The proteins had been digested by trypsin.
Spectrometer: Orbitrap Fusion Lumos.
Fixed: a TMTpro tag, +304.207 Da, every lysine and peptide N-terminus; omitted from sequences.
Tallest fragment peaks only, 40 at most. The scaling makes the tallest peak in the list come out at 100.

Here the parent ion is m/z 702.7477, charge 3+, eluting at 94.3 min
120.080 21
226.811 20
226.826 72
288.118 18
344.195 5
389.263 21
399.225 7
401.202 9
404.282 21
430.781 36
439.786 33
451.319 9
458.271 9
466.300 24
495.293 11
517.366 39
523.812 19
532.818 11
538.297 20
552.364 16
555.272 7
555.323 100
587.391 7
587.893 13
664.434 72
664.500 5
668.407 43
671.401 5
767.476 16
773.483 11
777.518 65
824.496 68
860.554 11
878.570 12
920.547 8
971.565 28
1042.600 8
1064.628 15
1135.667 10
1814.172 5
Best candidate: VIFLTADAFGVLPPVSR, probability 99%
Modified residues: only the fixed ones; Elemental formula: C94[13C]7H161N21[15N]2O25; Intensity explained: 64%; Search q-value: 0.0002; Neutral mass: 2105.221 Da
Ion assignments: y4 458.271 | y5 +P 555.323 | y6 +L 668.407 | y7 +V 767.476 | y8 +G 824.496 | y9 +F 971.565 | y10 +A 1042.600 | b1 +V 404.282 | b2 +I 517.366 | b3 +F 664.434 | b4 +L 777.518 | b5 +T 878.570 | b7 +AD 1064.628 | b8 +A 1135.667 | y3-NH3 344.195 | y5-NH3 538.297 | b5-H2O 860.554 | internal TAD 288.118 | internal LTAD 401.202 | F immonium 120.080